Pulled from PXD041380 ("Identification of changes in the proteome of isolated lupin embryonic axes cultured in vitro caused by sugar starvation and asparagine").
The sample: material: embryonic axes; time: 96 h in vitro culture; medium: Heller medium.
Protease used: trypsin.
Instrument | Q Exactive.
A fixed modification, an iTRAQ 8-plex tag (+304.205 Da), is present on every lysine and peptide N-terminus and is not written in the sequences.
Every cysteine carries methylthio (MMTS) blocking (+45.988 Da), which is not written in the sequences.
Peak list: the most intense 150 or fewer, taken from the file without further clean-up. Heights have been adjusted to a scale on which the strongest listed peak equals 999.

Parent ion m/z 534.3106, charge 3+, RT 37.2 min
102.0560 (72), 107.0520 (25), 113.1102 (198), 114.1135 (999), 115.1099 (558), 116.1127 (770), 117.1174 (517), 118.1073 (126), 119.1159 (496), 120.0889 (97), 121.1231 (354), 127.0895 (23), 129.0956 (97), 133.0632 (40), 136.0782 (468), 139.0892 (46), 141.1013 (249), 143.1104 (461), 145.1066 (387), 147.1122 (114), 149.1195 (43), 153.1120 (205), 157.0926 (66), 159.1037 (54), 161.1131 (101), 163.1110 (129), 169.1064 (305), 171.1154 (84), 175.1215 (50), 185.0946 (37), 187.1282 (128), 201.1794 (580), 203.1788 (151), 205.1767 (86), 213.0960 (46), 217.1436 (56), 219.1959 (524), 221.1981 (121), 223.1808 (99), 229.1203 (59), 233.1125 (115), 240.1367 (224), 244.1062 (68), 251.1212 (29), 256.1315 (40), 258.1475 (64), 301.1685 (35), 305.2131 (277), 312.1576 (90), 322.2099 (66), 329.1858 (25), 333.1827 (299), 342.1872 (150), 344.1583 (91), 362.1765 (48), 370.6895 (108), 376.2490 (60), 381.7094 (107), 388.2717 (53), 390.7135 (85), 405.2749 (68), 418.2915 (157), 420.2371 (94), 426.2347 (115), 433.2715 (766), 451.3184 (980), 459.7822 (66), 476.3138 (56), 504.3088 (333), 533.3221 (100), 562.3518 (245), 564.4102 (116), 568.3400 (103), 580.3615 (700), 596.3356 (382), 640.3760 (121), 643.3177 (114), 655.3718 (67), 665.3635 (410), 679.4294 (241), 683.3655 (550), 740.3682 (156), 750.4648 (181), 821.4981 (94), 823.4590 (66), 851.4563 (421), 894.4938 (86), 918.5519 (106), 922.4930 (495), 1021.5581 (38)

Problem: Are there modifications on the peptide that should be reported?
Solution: None to report.

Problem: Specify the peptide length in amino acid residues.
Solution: The peptide has 9 residues.

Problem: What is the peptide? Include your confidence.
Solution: QYSPAAVEK, 99%

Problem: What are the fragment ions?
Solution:
Imm-E	102.0560
reporter ion	113.1102
reporter ion	114.1135
reporter ion	115.1099
reporter ion	116.1127
reporter ion	117.1174
reporter ion	118.1073
reporter ion	119.1159
Imm-Y	136.0782
int(VE)	229.1203
int(SPA)	256.1315
tag ion	305.2131
a1	405.2749
b1	433.2715
y1	451.3184
y6(2+)	459.7822
y2-18	562.3518
a2	568.3400
y2	580.3615
b2	596.3356
a3	655.3718
y3	679.4294
b3	683.3655
y4	750.4648
y5	821.4981
a5	823.4590
b5	851.4563
a6	894.4938
y6	918.5519
b6	922.4930
b7	1021.5581

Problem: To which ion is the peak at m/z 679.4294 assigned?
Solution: Ion: y3. m/z: 679.4294. Corresponds to the last 3 residues (VEK), charge 1+.

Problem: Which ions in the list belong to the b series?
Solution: b1, b2, b3, b5, b6 and b7.